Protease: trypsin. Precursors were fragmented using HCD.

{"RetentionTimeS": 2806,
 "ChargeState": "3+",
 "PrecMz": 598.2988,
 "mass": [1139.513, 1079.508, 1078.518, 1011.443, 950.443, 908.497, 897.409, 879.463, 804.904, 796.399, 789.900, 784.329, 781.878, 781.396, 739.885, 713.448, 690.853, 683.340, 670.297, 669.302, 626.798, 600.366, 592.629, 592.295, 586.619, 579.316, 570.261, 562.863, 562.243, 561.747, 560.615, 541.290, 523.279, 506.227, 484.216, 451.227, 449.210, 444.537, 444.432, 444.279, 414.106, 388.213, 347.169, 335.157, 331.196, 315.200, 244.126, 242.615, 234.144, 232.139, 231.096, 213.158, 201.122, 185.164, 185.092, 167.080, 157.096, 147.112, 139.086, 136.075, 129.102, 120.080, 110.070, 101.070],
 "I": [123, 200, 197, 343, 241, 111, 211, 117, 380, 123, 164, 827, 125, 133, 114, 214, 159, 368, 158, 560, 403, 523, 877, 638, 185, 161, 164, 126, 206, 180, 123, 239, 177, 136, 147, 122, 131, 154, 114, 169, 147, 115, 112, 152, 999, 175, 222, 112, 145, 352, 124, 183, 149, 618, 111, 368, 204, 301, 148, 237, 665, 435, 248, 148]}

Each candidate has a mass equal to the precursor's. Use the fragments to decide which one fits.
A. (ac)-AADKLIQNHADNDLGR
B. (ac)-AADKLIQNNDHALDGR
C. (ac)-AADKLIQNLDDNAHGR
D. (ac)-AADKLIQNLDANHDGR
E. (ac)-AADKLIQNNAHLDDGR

D, which is (ac)-AADKLIQNLDANHDGR. Matching the b and y ions to the spectrum gives 13 for A, 14 for B, 16 for C, 18 for D and 14 for E.

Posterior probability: 0.99
Fragment ions:
- 232.139: y2
- 347.169: y3
- 484.216: y4
- 242.615: y4++
- 669.302: y6
- 335.157: y6++
- 784.329: y7
- 897.409: y8
- 449.210: y8++
- 1011.443: y9
- 506.227: y9++
- 1139.513: y10
- 570.261: y10++
- 626.798: y11++
- 683.340: y12++
- 804.904: y14++
- 560.615: y15+++
- 185.092: b2
- 541.290: b5
- 781.396: b14++
- 561.747: y10-NH3++
- 796.399: y14-NH3++
- 167.080: b2-H2O
- 523.279: b5-H2O
- 879.463: b8-NH3
- 157.096: a2
- 592.295: p-H2O+++
- 592.629: p-NH3+++
- 244.126: int. DK
- 101.070: imm Q
- 110.070: imm H